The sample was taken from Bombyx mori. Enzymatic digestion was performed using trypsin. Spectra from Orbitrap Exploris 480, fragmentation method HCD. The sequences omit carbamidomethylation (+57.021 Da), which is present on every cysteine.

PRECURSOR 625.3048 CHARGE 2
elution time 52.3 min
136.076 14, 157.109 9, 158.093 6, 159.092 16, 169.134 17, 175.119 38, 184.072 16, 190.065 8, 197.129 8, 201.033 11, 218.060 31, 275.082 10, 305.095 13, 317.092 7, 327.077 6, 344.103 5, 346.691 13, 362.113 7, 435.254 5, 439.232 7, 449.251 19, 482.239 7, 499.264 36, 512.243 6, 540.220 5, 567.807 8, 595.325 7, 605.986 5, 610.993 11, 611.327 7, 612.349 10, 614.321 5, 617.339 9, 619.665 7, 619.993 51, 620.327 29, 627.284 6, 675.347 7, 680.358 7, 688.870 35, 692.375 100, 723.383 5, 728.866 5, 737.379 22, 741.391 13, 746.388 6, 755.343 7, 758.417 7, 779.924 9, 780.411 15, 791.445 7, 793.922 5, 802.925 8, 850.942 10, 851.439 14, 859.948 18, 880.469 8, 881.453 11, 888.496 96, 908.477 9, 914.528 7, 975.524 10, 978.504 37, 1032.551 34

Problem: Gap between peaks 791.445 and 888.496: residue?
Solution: Here the gap is 97.051, a match for proline (P) with its residue mass of 97.053.

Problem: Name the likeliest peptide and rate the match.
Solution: GCGSPVPGVYTR
Reliability: confident
Other contenders: none

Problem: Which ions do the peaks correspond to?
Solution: 175.119 y1+ | 439.232 y3+ | 595.325 y5+ | 692.375 y6+ | 346.691 y6++ | 791.445 y7+ | 888.496 y8+ | 975.524 y9+ | 1032.551 y10+ | 218.060 b2+ | 275.082 b3+ | 362.113 b4+ | 157.109 y1-H2O+ | 158.093 y1-NH3+ | 675.347 y6-NH3+ | 344.103 b4-H2O+ | 540.220 b6-H2O+ | 190.065 a2+ | 169.134 internal PV-CO | 197.129 internal PV | 305.095 internal CGS | 136.076 imm. Y
Probably co-isolated: RNLDIERPTYTNLNR, 3+, precursor 625.67. Ions: 499.264 b4+ | 612.349 b5+ | 617.339 y5+ | 741.391 b6+ | 881.453 y7+ | 978.504 y8+